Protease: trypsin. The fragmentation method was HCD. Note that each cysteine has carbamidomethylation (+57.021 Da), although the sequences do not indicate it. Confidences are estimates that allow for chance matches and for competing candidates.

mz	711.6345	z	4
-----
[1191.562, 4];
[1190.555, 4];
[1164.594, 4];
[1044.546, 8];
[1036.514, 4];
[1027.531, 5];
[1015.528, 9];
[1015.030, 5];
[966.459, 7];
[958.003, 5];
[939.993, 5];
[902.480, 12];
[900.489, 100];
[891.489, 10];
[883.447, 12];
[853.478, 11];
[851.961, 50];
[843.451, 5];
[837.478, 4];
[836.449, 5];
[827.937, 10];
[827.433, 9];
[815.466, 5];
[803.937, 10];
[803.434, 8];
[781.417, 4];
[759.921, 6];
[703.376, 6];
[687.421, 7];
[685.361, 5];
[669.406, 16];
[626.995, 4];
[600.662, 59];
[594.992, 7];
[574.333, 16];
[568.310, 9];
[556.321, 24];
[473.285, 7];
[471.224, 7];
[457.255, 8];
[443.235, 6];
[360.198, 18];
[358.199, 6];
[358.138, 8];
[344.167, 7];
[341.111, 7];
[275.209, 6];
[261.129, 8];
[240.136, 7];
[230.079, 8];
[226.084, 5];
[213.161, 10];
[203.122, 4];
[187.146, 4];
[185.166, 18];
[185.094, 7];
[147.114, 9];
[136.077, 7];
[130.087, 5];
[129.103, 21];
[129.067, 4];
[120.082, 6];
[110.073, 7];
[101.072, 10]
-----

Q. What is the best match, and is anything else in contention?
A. VLM[Oxidation]LTLQNDPPSLETGVQDKEMLKK
Conf.: 99%

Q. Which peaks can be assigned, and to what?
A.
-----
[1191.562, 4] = none;
[1190.555, 4] = none;
[1164.594, 4] = none;
[1044.546, 8] = b9;
[1036.514, 4] = none;
[1027.531, 5] = none;
[1015.528, 9] = y18++ isotope;
[1015.030, 5] = y18++;
[966.459, 7] = none;
[958.003, 5] = y17++;
[939.993, 5] = none;
[902.480, 12] = none;
[900.489, 100] = y16++;
[891.489, 10] = none;
[883.447, 12] = none;
[853.478, 11] = none;
[851.961, 50] = y15++;
[843.451, 5] = y15-NH3++;
[837.478, 4] = none;
[836.449, 5] = none;
[827.937, 10] = none;
[827.433, 9] = none;
[815.466, 5] = none;
[803.937, 10] = y14++ isotope;
[803.434, 8] = y14++;
[781.417, 4] = none;
[759.921, 6] = y13++;
[703.376, 6] = y12++;
[687.421, 7] = b6;
[685.361, 5] = none;
[669.406, 16] = b6-H2O;
[626.995, 4] = none;
[600.662, 59] = y16+++;
[594.992, 7] = none;
[574.333, 16] = b5;
[568.310, 9] = y15+++;
[556.321, 24] = b5-H2O;
[473.285, 7] = b4;
[471.224, 7] = internal-LQND;
[457.255, 8] = none;
[443.235, 6] = none;
[360.198, 18] = b3;
[358.199, 6] = none;
[358.138, 8] = internal-QND;
[344.167, 7] = none;
[341.111, 7] = none;
[275.209, 6] = y2;
[261.129, 8] = internal-LM[Oxidation];
[240.136, 7] = none;
[230.079, 8] = internal-ND;
[226.084, 5] = none;
[213.161, 10] = b2;
[203.122, 4] = none;
[187.146, 4] = none;
[185.166, 18] = a2;
[185.094, 7] = internal-PS;
[147.114, 9] = y1;
[136.077, 7] = none;
[130.087, 5] = y1-NH3;
[129.103, 21] = y1-H2O;
[129.067, 4] = none;
[120.082, 6] = none;
[110.073, 7] = none;
[101.072, 10] = Q immonium
-----